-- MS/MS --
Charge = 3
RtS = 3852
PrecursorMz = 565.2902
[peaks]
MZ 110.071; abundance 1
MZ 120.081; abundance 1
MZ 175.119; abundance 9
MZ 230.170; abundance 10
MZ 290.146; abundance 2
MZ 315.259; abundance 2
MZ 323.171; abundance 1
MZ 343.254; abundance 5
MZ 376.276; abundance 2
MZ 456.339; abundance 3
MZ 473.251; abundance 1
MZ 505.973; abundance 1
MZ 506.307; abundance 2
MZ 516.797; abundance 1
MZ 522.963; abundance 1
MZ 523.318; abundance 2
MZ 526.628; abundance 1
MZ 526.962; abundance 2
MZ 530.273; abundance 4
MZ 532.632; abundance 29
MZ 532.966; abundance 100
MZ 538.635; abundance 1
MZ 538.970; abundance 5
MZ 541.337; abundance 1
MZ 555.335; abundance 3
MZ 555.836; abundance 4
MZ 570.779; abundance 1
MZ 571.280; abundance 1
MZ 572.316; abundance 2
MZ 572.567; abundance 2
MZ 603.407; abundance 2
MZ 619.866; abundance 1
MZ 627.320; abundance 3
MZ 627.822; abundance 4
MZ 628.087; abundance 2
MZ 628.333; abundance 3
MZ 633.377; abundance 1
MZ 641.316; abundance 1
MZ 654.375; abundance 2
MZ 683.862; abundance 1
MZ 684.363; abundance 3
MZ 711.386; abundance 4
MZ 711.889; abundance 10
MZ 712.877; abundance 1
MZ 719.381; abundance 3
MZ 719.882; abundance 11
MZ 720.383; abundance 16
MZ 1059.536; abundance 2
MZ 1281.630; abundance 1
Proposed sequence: [+229.1629]-ILFC[+45.9877]K[+229.1629]QS[+79.9663]DR
Conf.: 0.99
Modifications: a TMT 6/10/11-plex tag on the N-terminus, methylthio (MMTS) blocking on C4, a TMT 6/10/11-plex tag on K5 and phosphorylation on S7
Chemical formula: C65[13C]8H123N16[15N]2O21PS2
Theoretical neutral mass: 1692.8498 Da
Precursor error: -0.6 ppm
Bonds covered: 6 of 8
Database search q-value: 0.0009
Protein match: Obscurin (Obscn, A2AAJ9)
Location: 296-304
Taxon: Mus musculus
Peak annotations: imm(F) 120.081; y1 175.119; intact tag 230.170; y2 290.146; a1 315.259; b1 343.254; b2 456.339; precursor-H3PO4+++ 532.632; b5++ 555.335; b5++ isotope 555.836; y7-H3PO4++ 570.779; y7-H3PO4++ isotope 571.280; b3 603.407; y8-H3PO4++ 627.320; y8-H3PO4++ isotope 627.822; b8-H3PO4++ 711.386

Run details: Taxon: Mus musculus. Experimental condition: strain: C57BL/6J; material: quadriceps muscle; extract: TiO2 phosphopeptide enrichment (acetyl-lysine flow-through); sex: male; mixed groups: young, aged, aged + Corylin, pooled reference. Protease used: trypsin. Instrument | Orbitrap Fusion Lumos.